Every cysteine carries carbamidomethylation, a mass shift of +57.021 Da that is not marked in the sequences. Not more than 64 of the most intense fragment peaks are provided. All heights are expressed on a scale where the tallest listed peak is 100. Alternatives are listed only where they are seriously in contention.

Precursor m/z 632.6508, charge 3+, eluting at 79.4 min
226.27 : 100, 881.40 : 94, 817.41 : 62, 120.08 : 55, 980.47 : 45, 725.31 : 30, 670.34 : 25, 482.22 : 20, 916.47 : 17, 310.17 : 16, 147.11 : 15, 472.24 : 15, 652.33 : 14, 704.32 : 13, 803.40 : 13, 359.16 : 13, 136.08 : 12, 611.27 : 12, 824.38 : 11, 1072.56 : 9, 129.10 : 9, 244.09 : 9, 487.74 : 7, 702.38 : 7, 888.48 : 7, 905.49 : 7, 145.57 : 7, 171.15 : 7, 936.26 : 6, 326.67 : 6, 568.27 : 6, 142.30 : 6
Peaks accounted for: y1 +K (147.11), y2 +Y (310.17), y4 +GD (482.22), y5 +E (611.27), y6 +N (725.31), y7 +V (824.38), y8 +G (881.40), y9 +V (980.47), b3 +DKD (359.16), b4 +I (472.24), b6 +PT (670.34), b7 +F (817.41), b8 +V (916.47), b10 +VG (1072.56), y1-18 (129.10), b6-18 (652.33), b6-18^2 (326.67), a8 (888.48), int NE (244.09), Imm-F (120.08), Imm-Y (136.08)
Putative IDs: {"DKDIPTFVVGVNEGDYK": "secure, 99%"}
Formula: C85H130N20O29
Monoisotopic mass: 1894.9313 Da
Error: -0.4 ppm
Backbone bonds with an ion: 12 of 16
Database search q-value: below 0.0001
Protein match: Glyceraldehyde-3-phosphate dehydrogenase A, chloroplastic (GAPA, P50362)
Location: 163-179
Order not shown by the fragments: D1-D3, P5-T6, G14-D15

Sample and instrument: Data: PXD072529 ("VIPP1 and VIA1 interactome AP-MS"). Organisms in this study: Synechocystis sp. PCC 6803 and Chlamydomonas reinhardtii. The study identifies interaction partners of the chloroplast protein VIA1 and the thylakoid remodelling factor VIPP1, using FLAG and anti-VIPP1 co-immunoprecipitation with mass spectrometry in Chlamydomonas reinhardtii under standard and high light, in wild type and via1 backgrounds, with bead-only or untagged controls. A FLAG IP of a tagged VIA1 ortholog in Synechocystis sp. PCC 6803 tests conservation. Sample conditions: extract: co-immunoprecipitation eluate, in-gel trypsin digest. The protein sample was treated with trypsin for digestion. Fragmentation used: HCD.